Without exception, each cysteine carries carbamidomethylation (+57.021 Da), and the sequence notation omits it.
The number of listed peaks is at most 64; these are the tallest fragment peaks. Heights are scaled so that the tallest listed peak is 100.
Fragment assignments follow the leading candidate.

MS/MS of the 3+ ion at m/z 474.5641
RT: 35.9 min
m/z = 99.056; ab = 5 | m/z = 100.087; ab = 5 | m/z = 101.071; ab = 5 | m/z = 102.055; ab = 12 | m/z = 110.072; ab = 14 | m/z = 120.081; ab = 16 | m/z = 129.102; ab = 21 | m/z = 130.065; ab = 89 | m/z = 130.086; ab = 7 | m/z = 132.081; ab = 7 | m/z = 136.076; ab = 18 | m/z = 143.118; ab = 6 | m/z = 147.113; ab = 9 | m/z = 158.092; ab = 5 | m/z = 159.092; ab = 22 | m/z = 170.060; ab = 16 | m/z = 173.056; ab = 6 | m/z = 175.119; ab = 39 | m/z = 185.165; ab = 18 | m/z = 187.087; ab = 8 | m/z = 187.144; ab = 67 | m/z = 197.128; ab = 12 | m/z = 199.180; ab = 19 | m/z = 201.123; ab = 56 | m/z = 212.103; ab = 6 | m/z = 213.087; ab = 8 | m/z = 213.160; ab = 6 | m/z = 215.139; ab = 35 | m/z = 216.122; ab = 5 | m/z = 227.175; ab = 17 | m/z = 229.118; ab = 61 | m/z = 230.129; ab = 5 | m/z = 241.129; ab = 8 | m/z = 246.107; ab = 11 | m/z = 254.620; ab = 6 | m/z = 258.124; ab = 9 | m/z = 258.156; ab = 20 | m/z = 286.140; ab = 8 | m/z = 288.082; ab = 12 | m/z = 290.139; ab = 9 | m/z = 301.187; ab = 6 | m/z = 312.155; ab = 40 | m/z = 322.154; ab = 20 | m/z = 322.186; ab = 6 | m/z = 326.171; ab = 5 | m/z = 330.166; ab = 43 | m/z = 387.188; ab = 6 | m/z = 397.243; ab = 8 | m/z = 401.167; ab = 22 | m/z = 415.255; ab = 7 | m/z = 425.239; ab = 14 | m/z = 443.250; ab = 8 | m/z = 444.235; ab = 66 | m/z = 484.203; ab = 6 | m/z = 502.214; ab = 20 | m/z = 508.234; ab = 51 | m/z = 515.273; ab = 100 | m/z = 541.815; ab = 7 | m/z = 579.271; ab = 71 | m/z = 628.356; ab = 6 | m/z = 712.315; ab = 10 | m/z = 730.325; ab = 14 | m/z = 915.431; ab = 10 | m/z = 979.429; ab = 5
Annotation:
175.12  y1
322.15  y2
508.23  y3
254.62  y3^2
579.27  y4
290.14  y4^2
979.43  y8
229.12  b2
330.17  b3
443.25  b4
730.33  b7
158.09  y1-17
258.16  y2-64
444.24  y3-64
246.11  y3-17^2
515.27  y4-64
628.36  y5-64
915.43  y8-64
312.16  b3-18
425.24  b4-18
712.32  b7-18
201.12  a2
415.26  a4
286.14  internal IGD
288.08  internal GDD
387.19  internal TIGD
401.17  internal IGDD
102.06  imm(E)
159.09  imm(W)
Call: VETIGDDIAWM[Oxidation]R - 0.99
Mods: oxidation on M11
Calculated mass: 1420.6657 Da
Precursor error: +3.4 ppm
Bond coverage: 8 of 11
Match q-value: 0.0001
Residues whose order the peaks leave open: V1-E2, G5-D7

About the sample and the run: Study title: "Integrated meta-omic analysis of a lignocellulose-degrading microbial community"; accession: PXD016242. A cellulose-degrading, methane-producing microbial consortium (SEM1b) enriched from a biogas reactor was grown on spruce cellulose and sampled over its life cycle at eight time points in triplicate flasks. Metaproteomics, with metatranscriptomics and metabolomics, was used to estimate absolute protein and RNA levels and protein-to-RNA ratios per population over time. Experimental condition: organism: SEM1b microbial consortium (Ruminiclostridium thermocellum, Coprothermobacter proteolyticus, Methanothermobacter thermautotrophicus and others); material: cells from culture; medium: spruce cellulose medium; time: 23 h. Proteolytic enzyme: trypsin. Which instrument and fragmentation? Q Exactive and HCD.